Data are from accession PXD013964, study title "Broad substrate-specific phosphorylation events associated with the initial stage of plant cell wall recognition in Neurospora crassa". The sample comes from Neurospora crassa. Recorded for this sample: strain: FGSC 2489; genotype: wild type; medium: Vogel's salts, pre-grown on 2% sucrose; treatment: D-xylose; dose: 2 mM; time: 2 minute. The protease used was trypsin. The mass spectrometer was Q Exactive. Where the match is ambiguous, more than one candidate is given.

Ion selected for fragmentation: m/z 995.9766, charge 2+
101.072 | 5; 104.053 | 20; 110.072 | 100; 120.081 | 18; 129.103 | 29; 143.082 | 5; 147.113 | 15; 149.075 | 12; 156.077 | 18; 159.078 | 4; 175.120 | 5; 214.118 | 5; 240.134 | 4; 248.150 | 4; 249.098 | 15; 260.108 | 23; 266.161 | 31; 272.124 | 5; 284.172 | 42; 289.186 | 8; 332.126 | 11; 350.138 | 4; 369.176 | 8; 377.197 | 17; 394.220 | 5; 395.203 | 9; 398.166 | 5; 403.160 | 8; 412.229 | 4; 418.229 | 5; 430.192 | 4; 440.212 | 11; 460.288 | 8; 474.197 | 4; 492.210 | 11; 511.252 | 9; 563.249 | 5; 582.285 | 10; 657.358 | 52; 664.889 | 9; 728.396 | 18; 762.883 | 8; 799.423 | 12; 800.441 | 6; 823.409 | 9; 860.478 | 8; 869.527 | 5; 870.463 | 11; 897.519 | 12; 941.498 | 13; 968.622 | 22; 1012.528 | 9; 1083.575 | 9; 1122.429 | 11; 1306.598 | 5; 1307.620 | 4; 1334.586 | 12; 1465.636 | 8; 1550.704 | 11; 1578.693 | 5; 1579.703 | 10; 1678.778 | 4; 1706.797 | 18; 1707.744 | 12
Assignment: DFSAAAESEAAAAAAPAAEAAK, probability 0.99
Modifications: none
Precursor error: +5.4 ppm
Share of listed intensity explained: 37%
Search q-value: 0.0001
Source protein: H/ACA ribonucleoprotein complex subunit CBF5 (NCU01290, Q1K6T3)
Position in protein: 391-412
Organism: Neurospora crassa
Assignments:
101.072 | 5 <?>; 104.053 | 20 <?>; 110.072 | 100 <?>; 120.081 | 18 <imm(F)>; 129.103 | 29 <y1-H2O>; 143.082 | 5 <?>; 147.113 | 15 <y1>; 149.075 | 12 <?>; 156.077 | 18 <?>; 159.078 | 4 <?>; 175.120 | 5 <?>; 214.118 | 5 <int(AAA)>; 240.134 | 4 <int(AAP)>; 248.150 | 4 <?>; 249.098 | 15 <?>; 260.108 | 23 <?>; 266.161 | 31 <?>; 272.124 | 5 <int(AAE)>; 284.172 | 42 <?>; 289.186 | 8 <y3>; 332.126 | 11 <b3-H2O>; 350.138 | 4 <b3>; 369.176 | 8 <int(PAAE)>; 377.197 | 17 <?>; 394.220 | 5 <?>; 395.203 | 9 <?>; 398.166 | 5 <?>; 403.160 | 8 <b4-H2O>; 412.229 | 4 <?>; 418.229 | 5 <y4>; 430.192 | 4 <?>; 440.212 | 11 <int(PAAEA)>; 460.288 | 8 <?>; 474.197 | 4 <b5-H2O>; 492.210 | 11 <b5>; 511.252 | 9 <int(PAAEAA)>; 563.249 | 5 <b6>; 582.285 | 10 <?>; 657.358 | 52 <y7>; 664.889 | 9 <?>; 728.396 | 18 <y8>; 762.883 | 8 <?>; 799.423 | 12 <y9>; 800.441 | 6 <?>; 823.409 | 9 <?>; 860.478 | 8 <?>; 869.527 | 5 <?>; 870.463 | 11 <y10>; 897.519 | 12 <?>; 941.498 | 13 <y11>; 968.622 | 22 <?>; 1012.528 | 9 <y12>; 1083.575 | 9 <y13>; 1122.429 | 11 <?>; 1306.598 | 5 <a15>; 1307.620 | 4 <?>; 1334.586 | 12 <b15>; 1465.636 | 8 <?>; 1550.704 | 11 <?>; 1578.693 | 5 <?>; 1579.703 | 10 <?>; 1678.778 | 4 <?>; 1706.797 | 18 <?>; 1707.744 | 12 <?>